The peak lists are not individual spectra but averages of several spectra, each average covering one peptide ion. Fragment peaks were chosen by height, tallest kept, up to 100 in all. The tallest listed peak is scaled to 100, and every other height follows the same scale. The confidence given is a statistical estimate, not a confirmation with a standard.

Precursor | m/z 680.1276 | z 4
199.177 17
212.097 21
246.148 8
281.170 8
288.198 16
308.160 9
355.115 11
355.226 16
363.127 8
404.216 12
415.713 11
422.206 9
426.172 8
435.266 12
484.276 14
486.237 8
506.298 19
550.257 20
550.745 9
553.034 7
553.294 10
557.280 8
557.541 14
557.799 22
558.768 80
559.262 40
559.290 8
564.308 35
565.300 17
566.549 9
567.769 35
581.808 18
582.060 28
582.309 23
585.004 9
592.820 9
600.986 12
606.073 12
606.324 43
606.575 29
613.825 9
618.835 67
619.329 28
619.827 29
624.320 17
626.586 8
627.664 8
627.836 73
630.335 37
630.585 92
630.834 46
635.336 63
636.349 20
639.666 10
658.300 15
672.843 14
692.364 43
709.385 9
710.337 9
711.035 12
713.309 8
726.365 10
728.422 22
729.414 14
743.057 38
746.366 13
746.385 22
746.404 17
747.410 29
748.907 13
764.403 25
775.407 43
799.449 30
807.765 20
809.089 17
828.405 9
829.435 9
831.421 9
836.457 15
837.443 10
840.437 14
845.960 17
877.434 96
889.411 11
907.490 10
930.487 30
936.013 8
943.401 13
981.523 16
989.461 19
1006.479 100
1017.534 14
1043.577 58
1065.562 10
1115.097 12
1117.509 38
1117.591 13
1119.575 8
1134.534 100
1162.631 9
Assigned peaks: {"y2": 246.148, "y4": 506.298, "y6": 692.364, "y7": 829.435, "y8": 930.487, "y9": 1043.577, "y11(2+)": 619.329, "y18(2+)": 981.523, "y20(2+)": 1065.562, "y21(3+)": 743.057, "y22(2+)": 1162.631, "y22(3+)": 775.407, "y23(3+)": 807.765, "y23(4+)": 606.073, "b19(3+)": 630.335, "b9-NH3": 840.437, "b19-H2O(2+)": 936.013, "y11(2+)+i": 619.827}
Putative IDs:
  AKPPPPPATTTPARPPPLTHADLFAR (fairly high)
Intensity explained: 19%; Residues whose order the peaks leave open: A1-P3, P7-A8, T9-P15, A21-D22, L23-F24, A25-R26

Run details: The sample material stems from Zea mays. Fragmentation | CID.